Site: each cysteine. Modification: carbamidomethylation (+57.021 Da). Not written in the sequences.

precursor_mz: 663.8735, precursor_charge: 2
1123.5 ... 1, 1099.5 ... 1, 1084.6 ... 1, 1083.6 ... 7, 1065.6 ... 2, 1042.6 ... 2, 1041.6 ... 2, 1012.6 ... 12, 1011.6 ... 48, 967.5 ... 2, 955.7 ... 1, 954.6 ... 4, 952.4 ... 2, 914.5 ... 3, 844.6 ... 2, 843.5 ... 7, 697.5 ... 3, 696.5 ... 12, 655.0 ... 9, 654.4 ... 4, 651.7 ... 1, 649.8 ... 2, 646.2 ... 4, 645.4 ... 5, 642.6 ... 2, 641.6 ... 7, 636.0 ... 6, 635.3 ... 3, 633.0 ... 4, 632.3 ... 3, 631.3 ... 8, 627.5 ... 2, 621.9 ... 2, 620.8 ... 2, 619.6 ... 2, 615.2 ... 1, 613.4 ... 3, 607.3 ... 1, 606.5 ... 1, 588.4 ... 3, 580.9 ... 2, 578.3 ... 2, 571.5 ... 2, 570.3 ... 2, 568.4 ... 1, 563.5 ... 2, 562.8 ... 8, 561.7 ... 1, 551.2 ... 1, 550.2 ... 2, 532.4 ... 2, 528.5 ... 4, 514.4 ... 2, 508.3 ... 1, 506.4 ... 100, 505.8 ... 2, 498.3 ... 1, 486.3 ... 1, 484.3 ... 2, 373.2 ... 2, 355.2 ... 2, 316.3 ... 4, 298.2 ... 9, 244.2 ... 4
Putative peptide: DSLPAFPLLEPK
Estimated confidence: confident, 99%
Close rivals: none
Mods: none; Chemical formula: C63H99N13O18; Precursor mass error: +7.0 ppm; Matched intensity: 74%; Bonds covered: 8 of 11; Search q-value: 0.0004; Measured neutral mass: 1325.732 Da; Order not shown by the fragments: D1-S2, P7-L8, P11-K12
What each peak is:
1123.5 ... 1 <unassigned>, 1099.5 ... 1 <unassigned>, 1084.6 ... 1 <b10+ isotope>, 1083.6 ... 7 <b10+>, 1065.6 ... 2 <unassigned>, 1042.6 ... 2 <unassigned>, 1041.6 ... 2 <unassigned>, 1012.6 ... 12 <y9+ isotope>, 1011.6 ... 48 <y9+>, 967.5 ... 2 <unassigned>, 955.7 ... 1 <b9+ isotope>, 954.6 ... 4 <b9+>, 952.4 ... 2 <unassigned>, 914.5 ... 3 <y8+>, 844.6 ... 2 <y7+ isotope>, 843.5 ... 7 <y7+>, 697.5 ... 3 <y6+ isotope>, 696.5 ... 12 <y6+>, 655.0 ... 9 <precursor-H2O++>, 654.4 ... 4 <unassigned>, 651.7 ... 1 <unassigned>, 649.8 ... 2 <unassigned>, 646.2 ... 4 <unassigned>, 645.4 ... 5 <unassigned>, 642.6 ... 2 <unassigned>, 641.6 ... 7 <unassigned>, 636.0 ... 6 <unassigned>, 635.3 ... 3 <unassigned>, 633.0 ... 4 <unassigned>, 632.3 ... 3 <b6+ isotope>, 631.3 ... 8 <b6+>, 627.5 ... 2 <unassigned>, 621.9 ... 2 <unassigned>, 620.8 ... 2 <unassigned>, 619.6 ... 2 <unassigned>, 615.2 ... 1 <unassigned>, 613.4 ... 3 <b6-H2O+>, 607.3 ... 1 <unassigned>, 606.5 ... 1 <unassigned>, 588.4 ... 3 <unassigned>, 580.9 ... 2 <unassigned>, 578.3 ... 2 <unassigned>, 571.5 ... 2 <unassigned>, 570.3 ... 2 <unassigned>, 568.4 ... 1 <unassigned>, 563.5 ... 2 <unassigned>, 562.8 ... 8 <y10++>, 561.7 ... 1 <unassigned>, 551.2 ... 1 <unassigned>, 550.2 ... 2 <unassigned>, 532.4 ... 2 <unassigned>, 528.5 ... 4 <unassigned>, 514.4 ... 2 <unassigned>, 508.3 ... 1 <unassigned>, 506.4 ... 100 <y9++>, 505.8 ... 2 <unassigned>, 498.3 ... 1 <unassigned>, 486.3 ... 1 <y4+>, 484.3 ... 2 <b5+>, 373.2 ... 2 <y3+>, 355.2 ... 2 <y3-H2O+>, 316.3 ... 4 <b3+>, 298.2 ... 9 <b3-H2O+>, 244.2 ... 4 <y2+>

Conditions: Sample details: run type: standard; material: synthetic tryptic peptide pool. Acquisition details: instrument Orbitrap Fusion ETD, fragmentation CID. Fragment masses are of low resolution, good to about 0.5 m/z. The peptides are synthetic standards.